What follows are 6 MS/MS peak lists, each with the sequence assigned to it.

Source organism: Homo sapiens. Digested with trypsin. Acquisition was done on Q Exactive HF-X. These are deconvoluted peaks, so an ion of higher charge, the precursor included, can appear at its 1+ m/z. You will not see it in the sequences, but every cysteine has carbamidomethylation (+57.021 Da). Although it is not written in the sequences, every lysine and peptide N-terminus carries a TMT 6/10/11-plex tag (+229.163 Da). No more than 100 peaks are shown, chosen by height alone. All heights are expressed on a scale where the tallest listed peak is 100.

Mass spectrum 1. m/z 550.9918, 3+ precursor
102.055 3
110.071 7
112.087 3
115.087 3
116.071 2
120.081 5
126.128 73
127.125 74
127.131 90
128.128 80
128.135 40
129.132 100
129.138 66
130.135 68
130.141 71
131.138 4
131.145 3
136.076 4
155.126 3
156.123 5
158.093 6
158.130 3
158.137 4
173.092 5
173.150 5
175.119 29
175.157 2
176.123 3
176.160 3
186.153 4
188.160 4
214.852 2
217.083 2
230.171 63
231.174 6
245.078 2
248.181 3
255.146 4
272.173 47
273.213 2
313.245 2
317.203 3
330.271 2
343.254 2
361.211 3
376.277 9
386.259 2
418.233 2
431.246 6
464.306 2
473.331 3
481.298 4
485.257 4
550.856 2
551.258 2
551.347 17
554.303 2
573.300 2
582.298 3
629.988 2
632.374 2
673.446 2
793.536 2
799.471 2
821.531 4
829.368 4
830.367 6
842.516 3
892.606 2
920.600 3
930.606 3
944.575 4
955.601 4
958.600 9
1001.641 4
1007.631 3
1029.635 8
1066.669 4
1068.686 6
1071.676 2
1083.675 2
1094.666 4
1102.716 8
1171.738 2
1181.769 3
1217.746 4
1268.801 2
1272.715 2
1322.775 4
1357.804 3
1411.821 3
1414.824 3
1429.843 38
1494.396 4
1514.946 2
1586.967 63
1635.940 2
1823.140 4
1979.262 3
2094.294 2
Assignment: GM[Oxidation]DKILLSSGR (90%)
Modified residues: oxidation on M2
Calculated mass: 1649.9540 Da
Species: Homo sapiens
Neutral mass: 1649.954 Da
Peak identities:
112.087	imm R-NH3
126.128	reporter ion
127.125	reporter ion
127.131	reporter ion
128.128	reporter ion
128.135	reporter ion
129.132	reporter ion
129.138	reporter ion
130.135	reporter ion
130.141	reporter ion
131.138	reporter ion
131.145	reporter ion
158.093	y1-NH3+
175.119	y1+
176.123	y1+ 13C
230.171	tag ion
231.174	tag ion 13C
485.257	b3-CH4SO+
632.374	y6+
842.516	b4-CH4SO+
955.601	b5-CH4SO+
1068.686	b6-CH4SO+
1102.716	y8+
1181.769	b7-CH4SO+
1217.746	y9+
1268.801	b8-CH4SO+

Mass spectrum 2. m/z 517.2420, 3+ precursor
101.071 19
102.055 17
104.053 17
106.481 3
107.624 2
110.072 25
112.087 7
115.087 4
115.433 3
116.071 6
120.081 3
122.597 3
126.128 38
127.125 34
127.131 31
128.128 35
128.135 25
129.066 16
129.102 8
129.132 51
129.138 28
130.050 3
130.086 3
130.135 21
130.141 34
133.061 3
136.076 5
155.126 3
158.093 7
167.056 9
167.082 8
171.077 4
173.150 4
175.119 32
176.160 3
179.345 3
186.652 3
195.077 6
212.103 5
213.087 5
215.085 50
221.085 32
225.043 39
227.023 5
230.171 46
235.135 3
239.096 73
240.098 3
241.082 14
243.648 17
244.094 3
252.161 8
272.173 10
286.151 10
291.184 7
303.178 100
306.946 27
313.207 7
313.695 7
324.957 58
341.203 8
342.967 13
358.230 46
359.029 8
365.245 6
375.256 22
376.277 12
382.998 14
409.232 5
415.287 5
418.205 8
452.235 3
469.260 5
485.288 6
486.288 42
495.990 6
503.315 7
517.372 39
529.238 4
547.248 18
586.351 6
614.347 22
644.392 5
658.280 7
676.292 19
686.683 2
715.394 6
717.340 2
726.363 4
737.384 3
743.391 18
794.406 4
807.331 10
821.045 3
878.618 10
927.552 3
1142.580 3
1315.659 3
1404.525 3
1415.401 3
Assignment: QQQEMEEDQR (99%)
Modified residues: only the fixed ones
Calculated mass: 1548.7041 Da
Species: Homo sapiens
Neutral mass: 1548.704 Da
Peak identities:
101.071	imm Q
102.055	imm E
104.053	imm M
112.087	imm R-NH3
126.128	reporter ion
127.125	reporter ion
127.131	reporter ion
128.128	reporter ion
128.135	reporter ion
129.132	reporter ion
129.138	reporter ion
130.135	reporter ion
130.141	reporter ion
158.093	y1-NH3+
175.119	y1+
230.171	tag ion
286.151	y2-NH3+
303.178	y2+
358.230	b1+
418.205	y3+
469.260	b2-NH3+
486.288	b2+
529.238	y4-H2O+
547.248	y4+
586.351	a3+
614.347	b3+
658.280	y5-H2O+
676.292	y5+
715.394	a4+
726.363	b4-NH3+
743.391	b4+
807.331	y6+

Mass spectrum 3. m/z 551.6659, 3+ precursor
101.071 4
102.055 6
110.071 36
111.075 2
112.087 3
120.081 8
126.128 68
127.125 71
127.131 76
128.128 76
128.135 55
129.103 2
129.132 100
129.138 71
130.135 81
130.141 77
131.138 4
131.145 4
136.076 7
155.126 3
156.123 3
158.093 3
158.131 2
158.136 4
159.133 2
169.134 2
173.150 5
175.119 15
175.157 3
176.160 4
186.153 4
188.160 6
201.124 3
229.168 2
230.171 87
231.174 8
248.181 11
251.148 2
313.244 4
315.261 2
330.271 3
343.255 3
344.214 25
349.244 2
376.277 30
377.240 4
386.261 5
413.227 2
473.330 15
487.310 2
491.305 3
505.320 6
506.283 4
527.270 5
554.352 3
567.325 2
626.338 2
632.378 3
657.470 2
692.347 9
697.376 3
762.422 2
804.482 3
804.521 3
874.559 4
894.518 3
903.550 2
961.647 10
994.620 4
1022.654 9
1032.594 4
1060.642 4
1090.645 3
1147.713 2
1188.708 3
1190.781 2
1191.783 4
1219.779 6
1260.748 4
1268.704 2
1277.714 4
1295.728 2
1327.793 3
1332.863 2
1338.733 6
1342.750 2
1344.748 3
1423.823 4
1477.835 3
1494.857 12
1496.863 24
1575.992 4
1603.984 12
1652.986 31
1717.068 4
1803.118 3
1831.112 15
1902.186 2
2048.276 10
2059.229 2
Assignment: FEADLKDK (90%)
Modified residues: only the fixed ones
Calculated mass: 1651.9754 Da
Species: Homo sapiens
Neutral mass: 1651.976 Da
Peak identities:
102.055	imm E
120.081	imm F
126.128	reporter ion
127.125	reporter ion
127.131	reporter ion
128.128	reporter ion
128.135	reporter ion
129.132	reporter ion
129.138	reporter ion
130.135	reporter ion
130.141	reporter ion
131.138	reporter ion
131.145	reporter ion
230.171	tag ion
231.174	tag ion 13C
349.244	a1+
376.277	y1+
377.240	b1+
491.305	y2+
506.283	b2+
692.347	b4+
961.647	y4+
1147.713	y6+
1277.714	b7+
1652.986	p+

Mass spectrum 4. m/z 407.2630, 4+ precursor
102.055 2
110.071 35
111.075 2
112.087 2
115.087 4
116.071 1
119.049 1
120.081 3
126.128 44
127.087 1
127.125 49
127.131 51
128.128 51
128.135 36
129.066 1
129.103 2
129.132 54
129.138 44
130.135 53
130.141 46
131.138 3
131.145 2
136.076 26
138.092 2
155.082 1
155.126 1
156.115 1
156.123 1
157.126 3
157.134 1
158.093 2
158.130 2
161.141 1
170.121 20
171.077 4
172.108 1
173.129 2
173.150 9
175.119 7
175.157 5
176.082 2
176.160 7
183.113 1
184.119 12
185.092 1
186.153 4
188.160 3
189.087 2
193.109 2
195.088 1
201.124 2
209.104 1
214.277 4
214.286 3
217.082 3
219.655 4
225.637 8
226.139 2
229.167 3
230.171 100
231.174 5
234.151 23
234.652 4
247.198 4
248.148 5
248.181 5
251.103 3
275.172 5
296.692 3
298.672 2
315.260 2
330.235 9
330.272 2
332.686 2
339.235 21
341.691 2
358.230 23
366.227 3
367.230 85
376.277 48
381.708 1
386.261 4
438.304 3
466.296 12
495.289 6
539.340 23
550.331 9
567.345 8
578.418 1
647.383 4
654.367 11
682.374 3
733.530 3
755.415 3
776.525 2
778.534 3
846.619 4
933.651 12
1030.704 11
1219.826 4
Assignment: QHTPSLKK (99%)
Modified residues: only the fixed ones
Calculated mass: 1625.0233 Da
Species: Homo sapiens
Neutral mass: 1625.023 Da
Peak identities:
110.071	imm H
111.075	imm H 13C
126.128	reporter ion
127.125	reporter ion
127.131	reporter ion
128.128	reporter ion
128.135	reporter ion
129.132	reporter ion
129.138	reporter ion
130.135	reporter ion
130.141	reporter ion
131.138	reporter ion
131.145	reporter ion
230.171	tag ion
231.174	tag ion 13C
248.148	b2++
298.672	b3++
330.235	a1+
358.230	b1+
376.277	y1+
381.708	b5-H2O++
495.289	b2+
733.530	y2+
846.619	y3+
933.651	y4+
1030.704	y5+

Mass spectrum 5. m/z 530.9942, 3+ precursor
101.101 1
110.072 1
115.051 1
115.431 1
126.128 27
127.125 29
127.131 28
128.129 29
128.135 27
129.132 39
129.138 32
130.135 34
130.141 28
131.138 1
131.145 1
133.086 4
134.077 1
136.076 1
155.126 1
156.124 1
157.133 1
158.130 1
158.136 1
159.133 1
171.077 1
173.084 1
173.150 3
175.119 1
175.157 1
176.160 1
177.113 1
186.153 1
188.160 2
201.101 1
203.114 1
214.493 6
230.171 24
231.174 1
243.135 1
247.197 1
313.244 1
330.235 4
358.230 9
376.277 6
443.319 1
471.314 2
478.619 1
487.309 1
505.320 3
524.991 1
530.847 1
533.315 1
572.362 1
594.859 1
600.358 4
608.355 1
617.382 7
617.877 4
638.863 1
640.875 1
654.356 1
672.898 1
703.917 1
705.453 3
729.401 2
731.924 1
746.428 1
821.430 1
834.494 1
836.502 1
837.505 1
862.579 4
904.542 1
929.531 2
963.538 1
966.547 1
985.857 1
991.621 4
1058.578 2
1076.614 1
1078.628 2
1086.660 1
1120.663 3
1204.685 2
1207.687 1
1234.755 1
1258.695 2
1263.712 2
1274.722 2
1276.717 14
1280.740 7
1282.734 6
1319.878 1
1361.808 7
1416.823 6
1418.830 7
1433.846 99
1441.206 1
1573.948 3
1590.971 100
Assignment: QLEEKEK (90%)
Modified residues: only the fixed ones
Calculated mass: 1589.9597 Da
Species: Homo sapiens
Neutral mass: 1589.961 Da
Peak identities:
126.128	reporter ion
127.125	reporter ion
127.131	reporter ion
128.129	reporter ion
128.135	reporter ion
129.132	reporter ion
129.138	reporter ion
130.135	reporter ion
130.141	reporter ion
131.138	reporter ion
131.145	reporter ion
230.171	tag ion
231.174	tag ion 13C
330.235	a1+
358.230	b1+
376.277	y1+
443.319	a2+
471.314	b2+
487.309	y2-H2O+
505.320	y2+
524.991	p-H2O+++
572.362	a3+
600.358	b3+
608.355	b6++
617.382	y6++
729.401	b4+
862.579	y3+
991.621	y4+
1086.660	b5+
1120.663	y5+
1590.971	p+

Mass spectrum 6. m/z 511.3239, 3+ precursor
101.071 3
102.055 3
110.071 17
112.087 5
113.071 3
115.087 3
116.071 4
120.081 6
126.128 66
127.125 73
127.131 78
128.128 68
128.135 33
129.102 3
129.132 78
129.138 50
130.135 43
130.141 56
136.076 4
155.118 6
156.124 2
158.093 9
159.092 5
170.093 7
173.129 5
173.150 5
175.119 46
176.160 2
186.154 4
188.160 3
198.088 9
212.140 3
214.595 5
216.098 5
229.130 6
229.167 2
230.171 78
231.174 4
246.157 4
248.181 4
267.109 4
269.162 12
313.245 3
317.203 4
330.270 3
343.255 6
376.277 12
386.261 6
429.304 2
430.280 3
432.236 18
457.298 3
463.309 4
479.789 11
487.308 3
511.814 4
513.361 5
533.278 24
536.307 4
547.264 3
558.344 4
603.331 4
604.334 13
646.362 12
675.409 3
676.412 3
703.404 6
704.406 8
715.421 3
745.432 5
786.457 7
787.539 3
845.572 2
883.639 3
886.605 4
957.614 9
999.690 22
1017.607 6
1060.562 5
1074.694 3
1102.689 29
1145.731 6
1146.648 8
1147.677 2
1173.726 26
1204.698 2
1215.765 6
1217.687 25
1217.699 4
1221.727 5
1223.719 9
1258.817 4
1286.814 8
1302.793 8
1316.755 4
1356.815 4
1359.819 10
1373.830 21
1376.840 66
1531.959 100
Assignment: STDIVKAIAR (99%)
Modified residues: only the fixed ones
Calculated mass: 1530.9499 Da
Species: Homo sapiens
Neutral mass: 1530.950 Da
Peak identities:
112.087	imm R-NH3
126.128	reporter ion
127.125	reporter ion
127.131	reporter ion
128.128	reporter ion
128.135	reporter ion
129.132	reporter ion
129.138	reporter ion
130.135	reporter ion
130.141	reporter ion
158.093	y1-NH3+
175.119	y1+
229.130	y2-NH3+
230.171	tag ion
231.174	tag ion 13C
246.157	y2+
317.203	b1+
430.280	y4+
533.278	b3+
646.362	b4+
745.432	b5+
787.539	y5+
886.605	y6+
999.690	y7+
1074.694	a6+
1102.689	b6+
1145.731	a7+
1173.726	b7+
1215.765	y9+
1258.817	a8+
1286.814	b8+
1531.959	p+